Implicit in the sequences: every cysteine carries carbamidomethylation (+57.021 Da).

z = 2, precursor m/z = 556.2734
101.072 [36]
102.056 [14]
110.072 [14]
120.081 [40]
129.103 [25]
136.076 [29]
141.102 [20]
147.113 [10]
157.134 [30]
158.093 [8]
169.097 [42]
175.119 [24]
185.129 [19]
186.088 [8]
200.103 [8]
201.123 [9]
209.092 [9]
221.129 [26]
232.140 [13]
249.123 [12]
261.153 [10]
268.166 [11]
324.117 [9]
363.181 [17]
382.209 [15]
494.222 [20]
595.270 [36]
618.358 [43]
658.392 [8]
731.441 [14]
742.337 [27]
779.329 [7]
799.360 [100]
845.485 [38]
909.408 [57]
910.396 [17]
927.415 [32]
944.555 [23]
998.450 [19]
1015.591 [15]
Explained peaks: 101.072 imm(Q); 120.081 imm(F); 157.134 a2+; 158.093 y1-NH3+; 175.119 y1+; 185.129 b2+; 186.088 int. QG; 200.103 int. AQ; 221.129 int. FT-CO; 232.140 y2+; 249.123 int. FT; 363.181 y3+; 494.222 y4+; 595.270 y5+; 742.337 y6+; 799.360 y7+; 909.408 y8-H2O+; 910.396 y8-NH3+; 927.415 y8+; 998.450 y9+
Candidate sequences:
1) LAQGFTMMGR (near certain)
Modifications: none
Theoretical neutral mass: 1110.5314 Da
Share of listed intensity explained: 60%
Taxon: Trypanosoma brucei
Residues the ladder does not order: none

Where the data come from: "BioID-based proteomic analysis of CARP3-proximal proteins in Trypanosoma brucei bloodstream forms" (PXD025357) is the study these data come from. Sample origin: Trypanosoma brucei. Sample conditions: material: cells; time: bloodstream form. For digestion, trypsin was used. MS instrument: Q Exactive. Fragment m/z values are singly charged equivalents where a charge could be assigned, and as recorded otherwise.